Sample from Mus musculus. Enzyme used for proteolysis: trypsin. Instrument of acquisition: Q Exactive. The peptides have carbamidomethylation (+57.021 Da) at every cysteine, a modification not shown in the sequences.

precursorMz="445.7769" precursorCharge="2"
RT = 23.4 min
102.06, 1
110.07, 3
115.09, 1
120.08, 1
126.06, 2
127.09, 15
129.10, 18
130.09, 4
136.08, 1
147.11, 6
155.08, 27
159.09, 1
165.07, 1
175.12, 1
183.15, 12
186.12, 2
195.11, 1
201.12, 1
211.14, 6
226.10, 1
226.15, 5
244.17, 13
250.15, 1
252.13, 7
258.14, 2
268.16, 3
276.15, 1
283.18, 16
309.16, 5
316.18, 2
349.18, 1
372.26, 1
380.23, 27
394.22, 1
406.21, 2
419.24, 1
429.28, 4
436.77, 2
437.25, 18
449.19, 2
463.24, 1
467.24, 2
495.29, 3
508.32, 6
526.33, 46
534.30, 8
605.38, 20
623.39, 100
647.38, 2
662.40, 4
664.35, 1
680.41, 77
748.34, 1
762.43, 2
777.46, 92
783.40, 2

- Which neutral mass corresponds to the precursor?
  Multiplying (m/z − 1.00728) by 2 gives a neutral mass of 889.539 Da.

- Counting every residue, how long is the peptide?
  9 residues.

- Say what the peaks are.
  {"y1 +K": 147.11, "y2 +P": 244.17, "y3 +K": 372.26, "y4 +G": 429.28, "y5 +P": 526.33, "y6 +P": 623.39, "y7 +G": 680.41, "y8 +P": 777.46, "b2 +LP": 211.14, "b3 +G": 268.16, "b7": 647.38, "y1-H2O": 129.10, "y1-NH3": 130.09, "y2-H2O": 226.15, "b3-H2O": 250.15, "a2": 183.15, "precursor-H2O++": 436.77, "internal-PG-CO": 127.09, "internal-PG": 155.08, "internal-GK": 186.12, "internal-PP": 195.11, "internal-PGP": 252.13, "internal-PGK": 283.18, "internal-GPPG": 309.16, "internal-PGPP": 349.18, "internal-PPGK": 380.23, "internal-PGPPG": 406.21, "internal-PGPPGK": 534.30}

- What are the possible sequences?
  * LPGPPGKPK	firm, 99%

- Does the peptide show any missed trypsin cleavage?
  No, none.

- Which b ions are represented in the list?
  b2, b3 and b7.

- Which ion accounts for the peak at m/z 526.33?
  Peak m/z 526.33 -> y5: the last 5 residues (PGKPK), charge 1+.

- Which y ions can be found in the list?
  y1, y2, y3, y4, y5, y6, y7 and y8.